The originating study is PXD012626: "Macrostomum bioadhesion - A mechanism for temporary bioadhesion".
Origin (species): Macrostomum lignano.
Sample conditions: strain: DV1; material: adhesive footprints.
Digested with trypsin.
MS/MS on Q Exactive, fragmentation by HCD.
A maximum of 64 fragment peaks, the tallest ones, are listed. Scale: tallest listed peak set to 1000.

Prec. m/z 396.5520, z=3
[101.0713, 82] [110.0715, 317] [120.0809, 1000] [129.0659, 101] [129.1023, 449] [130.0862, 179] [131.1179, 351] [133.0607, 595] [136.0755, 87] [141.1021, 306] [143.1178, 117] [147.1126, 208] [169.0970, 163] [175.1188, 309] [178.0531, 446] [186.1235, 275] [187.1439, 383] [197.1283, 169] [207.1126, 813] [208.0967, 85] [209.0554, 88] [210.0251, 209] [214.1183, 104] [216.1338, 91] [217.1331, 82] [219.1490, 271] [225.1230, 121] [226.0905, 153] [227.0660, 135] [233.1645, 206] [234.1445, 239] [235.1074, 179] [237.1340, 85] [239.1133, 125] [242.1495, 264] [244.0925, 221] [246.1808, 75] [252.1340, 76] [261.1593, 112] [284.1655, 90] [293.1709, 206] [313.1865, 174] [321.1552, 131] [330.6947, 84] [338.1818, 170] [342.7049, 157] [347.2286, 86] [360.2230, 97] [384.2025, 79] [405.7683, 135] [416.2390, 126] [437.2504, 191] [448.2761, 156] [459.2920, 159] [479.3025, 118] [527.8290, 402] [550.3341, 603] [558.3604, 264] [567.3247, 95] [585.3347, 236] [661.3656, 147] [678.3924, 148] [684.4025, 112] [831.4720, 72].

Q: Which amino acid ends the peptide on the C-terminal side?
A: Lysine (K)

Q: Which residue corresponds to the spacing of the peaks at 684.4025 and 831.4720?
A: The two peaks differ by 147.0695; this matches phenylalanine (F), residue mass 147.0684.

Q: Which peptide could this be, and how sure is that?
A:
* DQIFVHTISK | almost certain

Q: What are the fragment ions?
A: 101.0713 -> imm. Q | 110.0715 -> imm. H | 120.0809 -> imm. F | 129.1023 -> y1-H2O | 130.0862 -> y1-NH3 | 147.1126 -> y1 | 216.1338 -> y2-H2O | 227.0660 -> b2-NH3 | 234.1445 -> y2 | 244.0925 -> b2 | 284.1655 -> y5-H2O^2 | 293.1709 -> y5^2 | 338.1818 -> internal VHT | 342.7049 -> y6^2 | 347.2286 -> y3 | 384.2025 -> internal FVH | 416.2390 -> y7^2 | 448.2761 -> y4 | 567.3247 -> y5-H2O | 585.3347 -> y5 | 684.4025 -> y6 | 831.4720 -> y7

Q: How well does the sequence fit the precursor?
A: Since the calculated m/z is 396.5522, the error works out to -0.4 ppm.